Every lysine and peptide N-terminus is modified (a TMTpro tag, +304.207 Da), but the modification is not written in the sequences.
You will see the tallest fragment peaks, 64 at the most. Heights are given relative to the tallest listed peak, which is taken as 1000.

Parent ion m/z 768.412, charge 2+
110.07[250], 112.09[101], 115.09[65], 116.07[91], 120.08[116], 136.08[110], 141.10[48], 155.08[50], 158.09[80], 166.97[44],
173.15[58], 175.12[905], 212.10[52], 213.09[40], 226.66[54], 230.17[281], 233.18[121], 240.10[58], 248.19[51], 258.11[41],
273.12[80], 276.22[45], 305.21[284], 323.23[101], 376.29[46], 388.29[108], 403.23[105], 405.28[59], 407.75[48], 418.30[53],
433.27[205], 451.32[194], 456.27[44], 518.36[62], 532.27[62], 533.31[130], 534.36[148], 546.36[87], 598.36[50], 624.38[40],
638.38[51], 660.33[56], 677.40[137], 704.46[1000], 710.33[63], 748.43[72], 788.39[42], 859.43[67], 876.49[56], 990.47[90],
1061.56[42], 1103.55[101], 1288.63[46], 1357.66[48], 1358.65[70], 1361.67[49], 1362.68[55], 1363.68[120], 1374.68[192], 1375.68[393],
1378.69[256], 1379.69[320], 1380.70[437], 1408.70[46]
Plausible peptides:
1. QLMAQQELDR, probability 0.99
Formula: C58[13C]7H111N17[15N]2O21S
Monoisotopic mass: 1534.8098 Da
Explained intensity: 32%
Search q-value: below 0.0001
Observed mass: 1534.809 Da
Order not fixed by the main ion series: L8-D9
Interpreted peaks: 112.09 imm R-NH3 | 158.09 y_1-NH3 | 175.12 y_1 | 273.12 y_2-NH3 | 305.21 whole tag | 403.23 y_3 | 405.28 a_1 | 433.27 b_1 | 518.36 a_2 | 532.27 y_4 | 546.36 b_2 | 660.33 y_5 | 677.40 b_3 | 748.43 b_4 | 788.39 y_6 | 859.43 y_7 | 876.49 b_5 | 990.47 y_8 | 1103.55 y_9

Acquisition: The material is from Homo sapiens. The sample: strain: LNCaP; material: nuclear lysate. Proteolytic enzyme: trypsin. Instrument and fragmentation method: Orbitrap Exploris 480, HCD.